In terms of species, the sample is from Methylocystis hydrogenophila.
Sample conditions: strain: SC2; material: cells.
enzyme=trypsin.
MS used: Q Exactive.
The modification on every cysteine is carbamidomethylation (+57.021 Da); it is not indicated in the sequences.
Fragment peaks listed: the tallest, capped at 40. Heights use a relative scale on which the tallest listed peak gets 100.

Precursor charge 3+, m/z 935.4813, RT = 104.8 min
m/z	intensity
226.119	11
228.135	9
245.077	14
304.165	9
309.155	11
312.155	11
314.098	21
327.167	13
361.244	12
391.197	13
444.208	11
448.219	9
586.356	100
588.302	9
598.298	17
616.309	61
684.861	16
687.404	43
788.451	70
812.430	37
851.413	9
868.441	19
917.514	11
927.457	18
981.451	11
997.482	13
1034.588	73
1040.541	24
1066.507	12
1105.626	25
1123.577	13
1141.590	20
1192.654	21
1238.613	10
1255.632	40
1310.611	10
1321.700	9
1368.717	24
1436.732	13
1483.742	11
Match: FGVSGPAPVDLTNLDESAVFTTPQTIK
Reliability: high
Alternative assignments: none in contention
Error: -2.1 ppm | Intensity explained: 86% | Backbone bonds with an ion: 18 of 26 | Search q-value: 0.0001 | Measured neutral mass: 2803.422 Da
Peak annotations: 226.12 (internal PQ); 228.14 (internal NL); 245.08 (internal DE); 304.17 (b3); 309.16 (internal TPQ-H2O); 312.16 (internal PVD); 327.17 (internal TPQ); 361.24 (y3); 391.20 (b4); 444.21 (internal DLTN); 448.22 (b5); 586.36 (y5); 598.30 (b7-H2O); 616.31 (b7); 687.40 (y6); 788.45 (y7); 812.43 (b9); 917.51 (y8-H2O); 927.46 (b10); 1034.59 (y9); 1040.54 (b11); 1105.63 (y10); 1123.58 (b12-H2O); 1141.59 (b12); 1192.65 (y11); 1238.61 (b13-NH3); 1255.63 (b13); 1321.70 (y12); 1368.72 (b14); 1436.73 (y13); 1483.74 (b15)